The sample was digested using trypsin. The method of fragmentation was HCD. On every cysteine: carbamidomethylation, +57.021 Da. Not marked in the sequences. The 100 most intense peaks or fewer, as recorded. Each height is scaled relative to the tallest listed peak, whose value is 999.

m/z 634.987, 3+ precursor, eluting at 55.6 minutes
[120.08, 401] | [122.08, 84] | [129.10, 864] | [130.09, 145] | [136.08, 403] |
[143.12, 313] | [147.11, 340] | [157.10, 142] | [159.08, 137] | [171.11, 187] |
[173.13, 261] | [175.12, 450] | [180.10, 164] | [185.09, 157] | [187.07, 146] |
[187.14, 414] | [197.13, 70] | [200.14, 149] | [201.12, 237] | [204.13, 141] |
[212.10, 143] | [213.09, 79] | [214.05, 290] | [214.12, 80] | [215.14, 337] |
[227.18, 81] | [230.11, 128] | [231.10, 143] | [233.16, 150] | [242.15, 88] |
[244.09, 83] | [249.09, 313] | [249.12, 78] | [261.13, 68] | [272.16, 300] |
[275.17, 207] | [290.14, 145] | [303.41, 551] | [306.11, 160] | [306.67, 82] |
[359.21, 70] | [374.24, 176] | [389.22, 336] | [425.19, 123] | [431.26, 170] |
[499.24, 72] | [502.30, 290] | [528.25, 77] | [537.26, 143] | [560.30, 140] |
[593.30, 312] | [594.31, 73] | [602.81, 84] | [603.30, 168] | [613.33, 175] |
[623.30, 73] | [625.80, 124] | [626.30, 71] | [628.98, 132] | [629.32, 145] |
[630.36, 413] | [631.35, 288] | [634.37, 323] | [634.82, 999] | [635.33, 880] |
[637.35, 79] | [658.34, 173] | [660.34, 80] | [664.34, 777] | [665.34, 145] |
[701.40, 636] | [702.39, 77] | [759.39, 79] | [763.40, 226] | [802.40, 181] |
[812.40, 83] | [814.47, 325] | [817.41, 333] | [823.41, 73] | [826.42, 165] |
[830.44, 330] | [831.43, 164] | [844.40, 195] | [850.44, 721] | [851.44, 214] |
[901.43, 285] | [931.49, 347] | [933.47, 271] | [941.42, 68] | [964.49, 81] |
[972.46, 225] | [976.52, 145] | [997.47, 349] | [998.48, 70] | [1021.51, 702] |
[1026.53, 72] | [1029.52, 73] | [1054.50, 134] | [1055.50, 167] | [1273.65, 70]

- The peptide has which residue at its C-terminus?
  Arginine, i.e. R.

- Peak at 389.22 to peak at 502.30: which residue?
  The two peaks differ by 113.08; this matches leucine or isoleucine (L/I), residue mass 113.08.

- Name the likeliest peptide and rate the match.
  KASEELGEGATEAQIVDR [high, 99%]

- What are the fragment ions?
  175.12: y1 +R
290.14: y2 +D
389.22: y3 +V
502.30: y4 +I
630.36: y5 +Q
701.40: y6 +A
830.44: y7 +E
931.49: y8 +T
623.30: y12^2
200.14: b2 +KA
658.34: b6
844.40: b8 +GE
901.43: b9 +G
972.46: b10 +A
537.26: b11^2 +T
613.33: y5-17
306.67: y5-18^2
1055.50: b11-18
528.25: b11-18^2
628.98: prec-18^3
629.32: prec-17^3
212.10: internal GAT-18
230.11: internal GAT
244.09: internal GEG
702.39: y6 M+1
Likely also present: TM(ox)GFWAEGVAGK, 2+, precursor 635.30. Ions: y1 147.11, y2 204.13, b2 249.09, y3 275.17, b3 306.11, y4 374.24, y5 431.26, y7 631.35, y9 964.49, y10 1021.51